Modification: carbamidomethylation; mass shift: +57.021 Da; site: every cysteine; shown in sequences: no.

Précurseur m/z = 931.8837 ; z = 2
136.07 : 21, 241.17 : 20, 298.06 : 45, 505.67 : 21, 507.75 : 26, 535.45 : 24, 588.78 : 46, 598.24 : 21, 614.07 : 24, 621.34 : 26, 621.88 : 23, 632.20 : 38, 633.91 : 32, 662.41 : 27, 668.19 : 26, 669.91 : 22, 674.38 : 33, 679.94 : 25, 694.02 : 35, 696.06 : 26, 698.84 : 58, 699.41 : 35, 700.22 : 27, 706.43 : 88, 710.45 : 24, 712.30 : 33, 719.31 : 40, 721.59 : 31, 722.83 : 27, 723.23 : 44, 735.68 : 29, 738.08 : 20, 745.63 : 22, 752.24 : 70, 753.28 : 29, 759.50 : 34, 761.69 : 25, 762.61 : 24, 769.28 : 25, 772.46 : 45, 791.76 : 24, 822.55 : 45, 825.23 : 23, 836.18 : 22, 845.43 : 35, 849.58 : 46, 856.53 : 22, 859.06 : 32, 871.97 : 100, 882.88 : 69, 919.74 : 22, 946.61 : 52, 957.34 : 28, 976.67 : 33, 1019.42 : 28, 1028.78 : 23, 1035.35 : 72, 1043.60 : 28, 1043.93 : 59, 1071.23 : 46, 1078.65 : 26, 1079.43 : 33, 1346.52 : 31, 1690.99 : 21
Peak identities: 136.07: imm Y, 298.06: b2
ID: HCDFCQTPTYGTGYR, 60%
Measured neutral mass: 1861.753 Da

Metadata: The sample is from Trichodesmium erythraeum IMS101. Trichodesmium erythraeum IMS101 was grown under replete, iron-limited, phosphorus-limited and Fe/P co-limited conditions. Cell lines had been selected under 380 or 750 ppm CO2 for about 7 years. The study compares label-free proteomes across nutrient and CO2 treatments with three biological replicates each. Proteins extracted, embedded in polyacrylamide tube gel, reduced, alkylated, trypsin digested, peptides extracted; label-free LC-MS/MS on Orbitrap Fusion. Digestion of the proteins employed trypsin. Instrument used: Orbitrap Fusion. Fragment masses are of low resolution, good to about 0.5 m/z.